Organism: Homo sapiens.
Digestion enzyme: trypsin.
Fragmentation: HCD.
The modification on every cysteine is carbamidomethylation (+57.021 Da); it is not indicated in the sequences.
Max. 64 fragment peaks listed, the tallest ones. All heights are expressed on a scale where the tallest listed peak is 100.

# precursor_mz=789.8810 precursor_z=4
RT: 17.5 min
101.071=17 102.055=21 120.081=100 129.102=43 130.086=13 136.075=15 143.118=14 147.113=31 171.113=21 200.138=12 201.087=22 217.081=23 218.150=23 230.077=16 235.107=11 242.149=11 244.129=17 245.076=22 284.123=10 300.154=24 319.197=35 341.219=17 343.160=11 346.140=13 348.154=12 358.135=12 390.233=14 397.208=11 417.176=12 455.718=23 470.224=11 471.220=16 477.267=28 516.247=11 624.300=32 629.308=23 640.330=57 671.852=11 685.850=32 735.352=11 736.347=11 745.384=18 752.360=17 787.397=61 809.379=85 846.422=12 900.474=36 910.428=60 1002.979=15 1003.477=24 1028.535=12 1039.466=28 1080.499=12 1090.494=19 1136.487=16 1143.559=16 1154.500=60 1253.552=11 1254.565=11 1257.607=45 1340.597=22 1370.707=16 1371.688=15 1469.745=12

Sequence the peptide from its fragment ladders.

The neutral mass is 3155.495 Da for the 4+ precursor at m/z 789.8810.

y ions, from the C-terminus, starting at water plus a proton (19.018):
y1 147.113: +128.095 = K
y2 218.150: +71.037 = A
y3 319.197: +101.047 = T
y4 390.233: +71.036 = A
y5 477.267: +87.034 = S
y6 624.300: +147.033 = M(+15.99)
y7 752.360: +128.060 = Q
y8 809.379: +57.019 = G
y9 910.428: +101.049 = T
y10 1039.466: +129.038 = E
y11 1154.500: +115.034 = D
y12 1253.552: +99.052 = V
y13 1340.597: +87.045 = S
From the final y ion to the whole peptide (MH+): 1815.91 = a gap, left open

b ladder from the N-terminus, baseline proton = 1.007:
b2 244.129: +243.122 = possibly D + K, or R + S (order not shown)
b4 470.224: +226.095 = possibly E + P (order not shown)
b6 640.330: +170.106 = possibly A + V, or G + L/I (order not shown)
b7 787.397: +147.067 = F
b8 900.474: +113.077 = L/I
b9 1028.535: +128.061 = Q
b10 1143.559: +115.024 = D
b11 1257.607: +114.048 = N

Between the cleavages of b 1257.607 and y 1340.597, by the precursor mass: 559.31 = a gap, left open

Result: <gap 243.122><gap 226.095><gap 170.106>FLQDN<gap 559.31>SVDETGQM[+15.9949]SATAK, incomplete where a mass is shown. Mass does not tell L from I, so L stands for either.

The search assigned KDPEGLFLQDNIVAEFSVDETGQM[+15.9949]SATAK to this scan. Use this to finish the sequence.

KD weighs 243.122, for the gap of 243.122.
PE weighs 226.095, for the gap of 226.095.
GL weighs 170.106, for the gap of 170.106.
IVAEF weighs 559.301, for the gap of 559.31.
The peptide's calculated mass is 3155.497 Da.

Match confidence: 99%
Annotated peaks: 101.071: imm(Q); 102.055: imm(E); 120.081: imm(F); 129.102: y1-H2O; 130.086: y1-NH3; 143.118: GL-CO internal; 147.113: y1; 171.113: GL internal; 200.138: y2-H2O; 201.087: AE internal; 217.081: DE-CO internal; 218.150: y2; 230.077: DN internal; 235.107: FS internal; 242.149: LQ internal; 244.129: b2; 245.076: DE internal; 284.123: PEG internal; 300.154: EGL internal; 319.197: y3; 343.160: DNI internal; 348.154: AEF internal; 358.135: QDN internal; 390.233: y4; 397.208: PEGL internal; 455.718: y9^2; 470.224: b4; 471.220: LQDN internal; 477.267: y5; 624.300: y6; 629.308: b11^2; 640.330: b6; 685.850: b12^2; 745.384: y8-CH4SO; 752.360: y7; 787.397: b7; 809.379: y8; 900.474: b8; 910.428: y9; 1028.535: b9; 1039.466: y10; 1090.494: y11-CH4SO; 1136.487: y11-H2O; 1143.559: b10; 1154.500: y11; 1253.552: y12; 1254.565: y12+i; 1257.607: b11; 1340.597: y13